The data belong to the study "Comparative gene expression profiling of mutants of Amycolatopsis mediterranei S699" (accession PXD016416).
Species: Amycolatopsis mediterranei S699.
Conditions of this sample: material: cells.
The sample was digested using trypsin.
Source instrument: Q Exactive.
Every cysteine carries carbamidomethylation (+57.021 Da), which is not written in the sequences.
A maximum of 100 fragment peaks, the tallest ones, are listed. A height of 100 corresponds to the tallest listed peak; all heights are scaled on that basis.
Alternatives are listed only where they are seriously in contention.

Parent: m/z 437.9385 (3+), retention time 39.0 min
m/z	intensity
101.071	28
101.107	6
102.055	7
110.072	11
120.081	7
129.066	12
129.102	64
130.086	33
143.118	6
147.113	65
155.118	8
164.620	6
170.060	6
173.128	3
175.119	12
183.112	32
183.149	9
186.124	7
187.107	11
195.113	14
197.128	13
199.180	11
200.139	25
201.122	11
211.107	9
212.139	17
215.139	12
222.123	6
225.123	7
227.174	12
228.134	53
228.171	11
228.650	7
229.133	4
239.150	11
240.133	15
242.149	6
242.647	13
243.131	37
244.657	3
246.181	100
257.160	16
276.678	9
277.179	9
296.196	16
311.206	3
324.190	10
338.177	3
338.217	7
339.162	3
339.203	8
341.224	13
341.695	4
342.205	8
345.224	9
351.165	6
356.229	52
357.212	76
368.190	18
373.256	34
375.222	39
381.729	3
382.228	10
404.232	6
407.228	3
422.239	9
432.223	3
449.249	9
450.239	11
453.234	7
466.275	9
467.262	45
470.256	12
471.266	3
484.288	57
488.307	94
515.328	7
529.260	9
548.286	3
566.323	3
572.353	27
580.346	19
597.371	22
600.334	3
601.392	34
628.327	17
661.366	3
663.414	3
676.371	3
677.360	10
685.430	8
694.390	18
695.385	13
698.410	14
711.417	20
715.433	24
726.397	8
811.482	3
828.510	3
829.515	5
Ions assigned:
147.113,y1 +K
246.181,y2 +V
375.222,y3 +E
488.307,y4 +L
244.657,y4 2+
601.392,y5 +I
715.433,y6 +N
828.510,y7 +L
257.160,b2 +KQ
356.229,b3 +V
484.288,b4 +Q
242.647,b4 2+
597.371,b5 +L
711.417,b6 +N
129.102,y1-H2O
130.086,y1-NH3
228.171,y2-H2O
357.212,y3-H2O
698.410,y6-NH3
239.150,b2-H2O
240.133,b2-NH3
120.081,b2-H2O 2+
338.217,b3-H2O
339.203,b3-NH3
466.275,b4-H2O
467.262,b4-NH3
580.346,b5-NH3
694.390,b6-NH3
101.107,a1
199.180,int. IL-CO
200.139,int. QV-CO
215.139,int. LE-CO
225.123,int. LE-H2O
227.174,int. IL
228.134,int. QV
242.149,int. QL
243.131,int. LE
101.071,immonium Q
102.055,immonium E
Proposed peptide: KQVQLNILEVK (firm, 99%)
Modifications: none
Molecular formula: C59H106N16O17
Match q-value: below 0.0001